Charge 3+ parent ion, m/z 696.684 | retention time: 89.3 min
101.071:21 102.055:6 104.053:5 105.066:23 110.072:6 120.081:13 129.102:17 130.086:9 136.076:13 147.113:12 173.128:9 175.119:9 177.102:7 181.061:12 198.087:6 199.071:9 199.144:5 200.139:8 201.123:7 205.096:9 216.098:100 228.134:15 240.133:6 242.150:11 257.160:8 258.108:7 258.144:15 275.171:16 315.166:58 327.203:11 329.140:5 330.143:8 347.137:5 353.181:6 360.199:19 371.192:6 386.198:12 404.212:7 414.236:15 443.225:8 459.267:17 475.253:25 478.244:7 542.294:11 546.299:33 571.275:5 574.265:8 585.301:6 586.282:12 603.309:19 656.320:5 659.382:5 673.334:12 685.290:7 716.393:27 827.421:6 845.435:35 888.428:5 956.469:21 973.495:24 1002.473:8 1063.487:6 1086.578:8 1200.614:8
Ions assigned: 147.113 is y1, 275.171 is y2, 404.212 is y3, 475.253 is y4, 603.309 is y5, 716.393 is y6, 845.435 is y7, 973.495 is y8, 1086.578 is y9, 1200.614 is y10, 216.098 is b2, 315.166 is b3, 414.236 is b4, 542.294 is b5, 673.334 is b6, 888.428 is b8, 1002.473 is b9, 129.102 is y1-H2O, 130.086 is y1-NH3, 257.160 is y2-H2O, 258.144 is y2-NH3, 585.301 is y5-H2O, 586.282 is y5-NH3, 827.421 is y7-H2O, 956.469 is y8-NH3, 478.244 is y8-H2O²⁺, 198.087 is b2-H2O, 199.071 is b2-NH3, 199.144 is int. VV, 200.139 is int. QV-CO, 228.134 is int. QV, 242.150 is int. LQ, 258.108 is int. QE, 327.203 is int. QVV, 330.143 is int. SQN, 347.137 is int. QMS, 353.181 is int. LQE-H2O, 371.192 is int. LQE, 443.225 is int. SQNL, 101.071 is immonium Q, 102.055 is immonium E, 104.053 is immonium M
Likeliest peptide: SQVVQMSQNLQELQAEQK (confident)
PTMs: none; Calculated monoisotopic mass: 2087.0317 Da; Share of listed intensity explained: 73%; Cleavages seen: 15 of 17; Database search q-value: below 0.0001; Protein: Low affinity immunoglobulin epsilon Fc receptor (Fcer2, P20693); Precursor neutral mass: 2087.030 Da
Apparently also in the isolation window: GFVSALPDKLNHEC[+57.0215]AEGGENLSVGQR/4 at m/z 696.84, with 175.119 is y1, 205.096 is b2, 360.199 is y3, 459.267 is y4, 546.299 is y5, 659.382 is y6

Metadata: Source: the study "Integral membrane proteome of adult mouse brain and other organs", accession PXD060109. Species: Mus musculus. Experimental condition: genotype: wild type; material: spleen; extract: integral membrane fraction (carbonate-extracted); time: adult. Cleaved with trypsin.